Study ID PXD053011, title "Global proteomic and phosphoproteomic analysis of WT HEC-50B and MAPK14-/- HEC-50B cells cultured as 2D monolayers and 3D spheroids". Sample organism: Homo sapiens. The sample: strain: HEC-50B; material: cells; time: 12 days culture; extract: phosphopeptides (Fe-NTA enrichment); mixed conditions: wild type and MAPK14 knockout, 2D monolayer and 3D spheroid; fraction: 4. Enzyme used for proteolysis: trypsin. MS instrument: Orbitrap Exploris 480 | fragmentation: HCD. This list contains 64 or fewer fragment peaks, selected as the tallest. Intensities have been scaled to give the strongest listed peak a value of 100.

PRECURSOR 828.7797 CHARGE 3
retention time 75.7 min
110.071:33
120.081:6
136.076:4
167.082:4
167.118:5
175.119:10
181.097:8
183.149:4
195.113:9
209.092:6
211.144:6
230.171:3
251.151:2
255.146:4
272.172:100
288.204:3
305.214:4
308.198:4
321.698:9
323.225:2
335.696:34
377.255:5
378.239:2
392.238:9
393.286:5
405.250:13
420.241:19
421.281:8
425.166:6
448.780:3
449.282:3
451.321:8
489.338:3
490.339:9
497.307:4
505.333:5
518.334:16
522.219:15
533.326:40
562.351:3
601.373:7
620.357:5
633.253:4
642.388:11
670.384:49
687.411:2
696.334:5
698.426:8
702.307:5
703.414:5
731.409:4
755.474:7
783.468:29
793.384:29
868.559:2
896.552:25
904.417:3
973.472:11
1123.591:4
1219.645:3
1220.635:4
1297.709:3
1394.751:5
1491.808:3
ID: (tmtpro)-DLHILPPPLIPT(ph)PPPDDPR
Assignment confidence: 99%
PTMs: a TMTpro tag on the N-terminus and phosphorylation on T12 | Molecular formula: C106[13C]7H180N25[15N]2O33P | Error: +0.9 ppm | Matched intensity: 78% | Bonds covered: 10 of 18 | Protein match: Sorting nexin-15 (SNX15, Q9NRS6) | Residues: 137-155 | Precursor neutral mass: 2483.317 Da | Order not shown by the fragments: P7-T12, P14-D17
Fragment annotation:
- 110.071: H immonium
- 167.118: internal PP-CO
- 175.119: y1
- 183.149: internal LP-CO
- 195.113: internal PP
- 211.144: internal LP
- 251.151: internal LH
- 255.146: y2-NH3
- 272.172: y2
- 305.214: cleaved tag
- 308.198: internal LPP
- 335.696: b3++
- 392.238: b4++
- 405.250: internal LPPP
- 420.241: b1
- 421.281: internal ILPP
- 425.166: internal PPDD
- 448.780: b5++
- 449.282: b5++ isotope
- 497.307: b6++
- 505.333: a2
- 518.334: internal PPPLI
- 522.219: internal PPPDD
- 533.326: b2
- 642.388: a3
- 670.384: b3
- 696.334: y6
- 755.474: a4
- 783.468: b4
- 793.384: y7
- 868.559: a5
- 896.552: b5
- 973.472: y9-H3PO4